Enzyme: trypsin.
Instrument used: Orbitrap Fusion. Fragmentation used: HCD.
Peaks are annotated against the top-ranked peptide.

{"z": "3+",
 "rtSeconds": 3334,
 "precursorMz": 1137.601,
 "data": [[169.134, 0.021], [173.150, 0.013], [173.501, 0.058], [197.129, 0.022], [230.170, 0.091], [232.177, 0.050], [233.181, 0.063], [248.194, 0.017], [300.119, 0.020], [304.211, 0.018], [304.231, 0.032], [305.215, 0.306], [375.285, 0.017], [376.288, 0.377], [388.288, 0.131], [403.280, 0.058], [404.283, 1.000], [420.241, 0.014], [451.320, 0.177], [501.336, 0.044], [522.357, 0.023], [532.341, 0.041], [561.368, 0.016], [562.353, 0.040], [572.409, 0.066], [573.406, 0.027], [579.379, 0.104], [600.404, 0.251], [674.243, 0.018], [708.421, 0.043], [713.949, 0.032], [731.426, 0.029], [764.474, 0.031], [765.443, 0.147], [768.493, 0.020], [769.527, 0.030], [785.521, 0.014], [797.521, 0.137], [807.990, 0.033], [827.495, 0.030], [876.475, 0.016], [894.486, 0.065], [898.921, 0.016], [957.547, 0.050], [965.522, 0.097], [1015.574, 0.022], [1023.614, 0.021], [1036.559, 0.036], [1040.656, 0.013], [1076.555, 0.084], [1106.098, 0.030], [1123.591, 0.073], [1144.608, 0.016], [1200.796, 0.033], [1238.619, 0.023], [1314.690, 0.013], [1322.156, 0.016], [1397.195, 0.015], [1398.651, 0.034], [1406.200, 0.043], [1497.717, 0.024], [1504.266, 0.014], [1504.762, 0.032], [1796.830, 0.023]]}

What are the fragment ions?
- 451.320: y1 +K(+304.21)
- 579.379: y2 +Q
- 708.421: y3 +E
- 765.443: y4 +G
- 894.486: y5 +E
- 965.522: y6 +A
- 1036.559: y7 +A
- 1123.591: y8 +S
- 1238.619: y9 +D
- 1398.651: y10 +C(+57.02)
- 1497.717: y11 +V
- 1796.830: y14 +PSD
- 898.921: y14++
- 1322.156: y19++
- 1406.200: y21++ +PA
- 1504.266: y23++ +PV
- 404.283: b1 +(+304.21)-V
- 501.336: b2 +P
- 600.404: b3 +V
- 768.493: b5 +PA
- 1200.796: b6 +K(+304.21)
- 713.949: b8++ +PE
- 764.474: b9++ +T
- 807.990: b10++ +S
- 957.547: b13++ +PSD
- 1144.608: b16++ +VC(+57.02)D
- 561.368: y2-H2O
- 562.353: y2-NH3
- 876.475: y5-H2O
- 1397.195: y21-H2O++
- 376.288: a1
- 572.409: a3
- 169.134: internal PV-CO
- 197.129: internal PV
- 300.119: internal PSD
- 674.243: internal PSDVC(+57.02)D
- 797.521: internal PVPAK(+304.21)
- 827.495: internal PAK(+304.21)PE
- 305.215: whole tag
- 1504.762: y23++ isotope

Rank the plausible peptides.
(+304.21)-VPVPAK(+304.21)PETSPSDVC(+57.02)DSAAEGEQK(+304.21), probability 99%

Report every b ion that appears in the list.
b1, b2, b3, b5, b6, b8, b9, b10, b13 and b16.